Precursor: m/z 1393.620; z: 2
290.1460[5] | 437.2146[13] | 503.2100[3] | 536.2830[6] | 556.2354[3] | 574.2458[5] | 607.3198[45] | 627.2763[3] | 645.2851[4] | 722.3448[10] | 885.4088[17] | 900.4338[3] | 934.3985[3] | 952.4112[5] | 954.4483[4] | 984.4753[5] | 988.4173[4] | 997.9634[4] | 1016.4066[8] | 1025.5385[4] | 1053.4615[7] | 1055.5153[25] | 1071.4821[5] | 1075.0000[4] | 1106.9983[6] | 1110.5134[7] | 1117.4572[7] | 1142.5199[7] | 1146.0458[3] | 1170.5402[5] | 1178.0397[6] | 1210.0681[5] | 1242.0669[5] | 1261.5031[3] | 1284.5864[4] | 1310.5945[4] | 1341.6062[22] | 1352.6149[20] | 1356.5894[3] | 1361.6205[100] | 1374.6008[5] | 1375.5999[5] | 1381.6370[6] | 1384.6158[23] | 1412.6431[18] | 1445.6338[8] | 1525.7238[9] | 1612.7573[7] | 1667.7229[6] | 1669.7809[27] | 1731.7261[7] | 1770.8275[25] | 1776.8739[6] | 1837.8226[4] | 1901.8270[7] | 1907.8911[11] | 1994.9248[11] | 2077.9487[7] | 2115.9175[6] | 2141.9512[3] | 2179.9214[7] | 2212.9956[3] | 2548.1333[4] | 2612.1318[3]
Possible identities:
1. SSEGAAAAM[Oxidation]SHTGSLAGNDAVYDAVFDR: 99%
Molecular formula: C115H176N34O45S
Intensity explained: 94%
Backbone bonds with an ion: 24 of 27
Protein match: Acetyl-CoA synthetase, putative (EHI_178960, C4LUV9)
Location: 242-269
Organism: Entamoeba histolytica
Residues the ladder does not order: S1-E3, G4-A5
Peak annotations:
290.15: y2
437.21: y3
503.21: b6
536.28: y4
556.24: b7-H2O
574.25: b7
607.32: y5
627.28: b8-H2O
645.29: b8
722.34: y6
885.41: y7
952.41: b11-CH4SO
954.45: y18++
984.48: y8
988.42: a11
997.96: y19++
1016.41: b11
1053.46: b12-CH4SO
1055.52: y9
1071.48: y20++
1075.00: y21-CH4SO++
1107.00: y21++
1110.51: y22-CH4SO++
1117.46: b12
1142.52: y22++
1146.05: y23-CH4SO++
1170.54: y10
1178.04: y23++
1210.07: y25-CH4SO++
1242.07: y25++
1261.50: b14
1284.59: y11
1310.59: b15-CH4SO
1341.61: y12
1356.59: b15-H2O
1361.62: prec-CH4SO++
1374.60: b15
1375.60: b15 isotope
1381.64: b16-CH4SO
1384.62: prec-H2O++
1412.64: y13
1445.63: b16
1525.72: y14
1612.76: y15
1667.72: b19-CH4SO
1669.78: y16
1731.73: b19
1770.83: y17
1837.82: b21-CH4SO
1901.83: b21
1907.89: y18
1994.92: y19
2077.95: y20-CH4SO
2115.92: b23-CH4SO
2141.95: y20
2179.92: b23
2213.00: y21
2548.13: b27-CH4SO
2612.13: b27

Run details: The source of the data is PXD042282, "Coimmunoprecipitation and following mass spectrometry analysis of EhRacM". This sample is of Entamoeba histolytica HM-1:IMSS origin. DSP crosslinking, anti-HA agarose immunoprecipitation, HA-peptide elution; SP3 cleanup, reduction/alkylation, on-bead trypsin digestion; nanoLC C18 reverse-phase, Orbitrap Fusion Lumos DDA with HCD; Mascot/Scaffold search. Sample conditions: strain: HM-1:IMSS; material: trophozoites; genotype: HA-EhRacM overexpression; treatment: DSP crosslinking; medium: BIS medium; extract: anti-HA co-immunoprecipitation eluate. enzyme=trypsin. Data were collected on Orbitrap Fusion Lumos.